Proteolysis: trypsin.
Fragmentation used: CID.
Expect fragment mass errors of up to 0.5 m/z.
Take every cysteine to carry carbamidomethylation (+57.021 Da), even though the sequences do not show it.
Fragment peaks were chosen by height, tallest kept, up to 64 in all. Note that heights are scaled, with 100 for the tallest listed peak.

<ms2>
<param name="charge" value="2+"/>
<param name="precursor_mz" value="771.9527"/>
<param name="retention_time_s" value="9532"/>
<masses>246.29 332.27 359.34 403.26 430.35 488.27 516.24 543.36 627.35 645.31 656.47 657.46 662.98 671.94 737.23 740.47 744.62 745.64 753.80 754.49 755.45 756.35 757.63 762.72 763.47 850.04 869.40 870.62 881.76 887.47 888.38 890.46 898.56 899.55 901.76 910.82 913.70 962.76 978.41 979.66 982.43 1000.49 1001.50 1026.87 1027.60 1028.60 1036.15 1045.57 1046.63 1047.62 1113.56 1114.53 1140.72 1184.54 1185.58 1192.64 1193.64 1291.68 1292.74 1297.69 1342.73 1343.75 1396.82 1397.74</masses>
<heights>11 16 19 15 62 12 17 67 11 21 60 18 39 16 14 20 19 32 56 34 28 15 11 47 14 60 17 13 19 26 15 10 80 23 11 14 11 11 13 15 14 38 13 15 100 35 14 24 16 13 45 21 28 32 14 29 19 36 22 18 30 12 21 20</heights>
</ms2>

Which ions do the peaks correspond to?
{"y2": 246.29, "y3": 359.34, "b4": 403.26, "y4": 430.35, "a5": 488.27, "b5": 516.24, "y5": 543.36, "b6-H2O": 627.35, "b6": 645.31, "y6": 656.47, "y6 M+1": 657.46, "y12++": 671.94, "precursor-H2O++": 762.72, "b8-H2O": 869.40, "b8": 887.47, "b8 M+1": 888.38, "y8": 898.56, "y8 M+1": 899.55, "b9-H2O": 982.43, "b9": 1000.49, "b9 M+1": 1001.50, "y9": 1027.60, "y9 M+1": 1028.60, "b10": 1113.56, "b10 M+1": 1114.53, "y10": 1140.72, "b11": 1184.54, "b11 M+1": 1185.58, "b12": 1297.69, "y12": 1342.73, "y12 M+1": 1343.75, "b13": 1396.82, "b13 M+1": 1397.74}

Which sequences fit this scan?
1. LSSDLEELILALVK | 0.99

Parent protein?
Annexin (A0A8W8MZ77), residues 157 to 170.

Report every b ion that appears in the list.
b4, b5, b6, b8, b9, b10, b11, b12 and b13.

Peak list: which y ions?
y2, y3, y4, y5, y6, y8, y9, y10 and y12.